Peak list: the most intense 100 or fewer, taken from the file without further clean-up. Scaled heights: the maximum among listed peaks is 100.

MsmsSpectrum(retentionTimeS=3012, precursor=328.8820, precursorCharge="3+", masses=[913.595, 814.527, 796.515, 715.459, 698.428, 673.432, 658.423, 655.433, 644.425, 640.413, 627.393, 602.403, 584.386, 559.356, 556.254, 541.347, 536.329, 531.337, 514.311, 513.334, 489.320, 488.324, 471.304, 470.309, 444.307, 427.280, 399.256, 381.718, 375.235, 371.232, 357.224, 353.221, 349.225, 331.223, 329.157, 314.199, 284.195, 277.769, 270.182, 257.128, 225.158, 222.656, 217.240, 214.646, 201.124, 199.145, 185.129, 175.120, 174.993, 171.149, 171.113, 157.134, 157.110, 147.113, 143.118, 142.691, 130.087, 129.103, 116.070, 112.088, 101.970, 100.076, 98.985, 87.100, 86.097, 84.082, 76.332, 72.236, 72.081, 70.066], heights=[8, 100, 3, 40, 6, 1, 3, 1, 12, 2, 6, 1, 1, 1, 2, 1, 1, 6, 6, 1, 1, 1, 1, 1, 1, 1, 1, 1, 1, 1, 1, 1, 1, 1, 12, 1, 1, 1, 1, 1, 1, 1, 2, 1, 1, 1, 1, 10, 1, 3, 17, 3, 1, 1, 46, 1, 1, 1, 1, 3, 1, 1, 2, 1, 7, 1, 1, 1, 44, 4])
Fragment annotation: 72.081 immonium V | 86.097 immonium L/I | 87.100 immonium L/I+i | 112.088 immonium R-NH3 | 143.118 a2 | 157.110 y1-H2O | 157.134 int(AL-CO) | 171.113 b2 | 171.149 int(VV-CO) | 175.120 y1 | 185.129 int(AL) | 199.145 int(VV) | 201.124 int(LS) | 222.656 y3^2 | 270.182 b3 | 284.195 int(VAL) | 331.223 y2 | 349.225 y6-H2O^2 | 357.224 int(SLR) | 371.232 int(VALS) | 399.256 y7-NH3^2 | 427.280 y3-NH3 | 444.307 y3 | 470.309 int(LSLR) | 514.311 y4-NH3 | 531.337 y4 | 627.393 y5-NH3 | 644.425 y5 | 698.428 y6-NH3 | 715.459 y6 | 796.515 y7-H2O | 814.527 y7 | 913.595 y8
Rank 1: AVVALSLRR (99%)
Calculated mass: 983.6240 Da
Cleavages seen: 8 of 8
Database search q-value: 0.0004
Precursor neutral mass: 983.624 Da
Order not shown by the fragments: none

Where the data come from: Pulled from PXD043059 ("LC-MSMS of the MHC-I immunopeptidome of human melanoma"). The sample under study is from Homo sapiens. Recorded for this sample: extract: MHC class I immunoprecipitated peptides. Proteolytic digestion was not part of the sample preparation. Data acquired on orbitrap.